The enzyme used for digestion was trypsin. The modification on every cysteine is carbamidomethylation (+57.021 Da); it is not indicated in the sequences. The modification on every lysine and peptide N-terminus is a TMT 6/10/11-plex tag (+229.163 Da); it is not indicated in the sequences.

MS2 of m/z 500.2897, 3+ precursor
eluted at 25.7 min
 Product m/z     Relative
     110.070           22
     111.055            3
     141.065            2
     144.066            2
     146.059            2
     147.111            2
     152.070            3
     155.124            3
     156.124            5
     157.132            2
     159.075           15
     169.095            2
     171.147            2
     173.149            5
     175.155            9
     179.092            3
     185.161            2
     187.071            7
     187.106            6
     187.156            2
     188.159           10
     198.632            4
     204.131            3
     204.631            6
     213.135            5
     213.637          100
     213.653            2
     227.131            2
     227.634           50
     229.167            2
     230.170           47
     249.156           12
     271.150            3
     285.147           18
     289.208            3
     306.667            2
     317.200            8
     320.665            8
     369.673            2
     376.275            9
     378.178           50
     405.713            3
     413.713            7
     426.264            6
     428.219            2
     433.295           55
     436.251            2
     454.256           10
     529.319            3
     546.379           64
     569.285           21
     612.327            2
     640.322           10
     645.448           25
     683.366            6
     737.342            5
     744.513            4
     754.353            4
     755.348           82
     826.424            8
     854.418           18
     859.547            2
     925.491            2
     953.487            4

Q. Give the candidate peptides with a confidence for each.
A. SHDADVVLGK 0.99

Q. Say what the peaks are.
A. 376.275 y1+ | 433.295 y2+ | 546.379 y3+ | 645.448 y4+ | 744.513 y5+ | 859.547 y6+ | 317.200 b1+ | 454.256 b2+ | 227.634 b2++ | 569.285 b3+ | 285.147 b3++ | 640.322 b4+ | 320.665 b4++ | 755.348 b5+ | 378.178 b5++ | 854.418 b6+ | 953.487 b7+ | 436.251 b2-H2O+ | 737.342 b5-H2O+ | 289.208 a1+ | 426.264 a2+ | 612.327 a4+ | 826.424 a6+ | 925.491 a7+ | 159.075 int. DA-CO | 187.071 int. DA | 110.070 imm H | 230.170 intact tag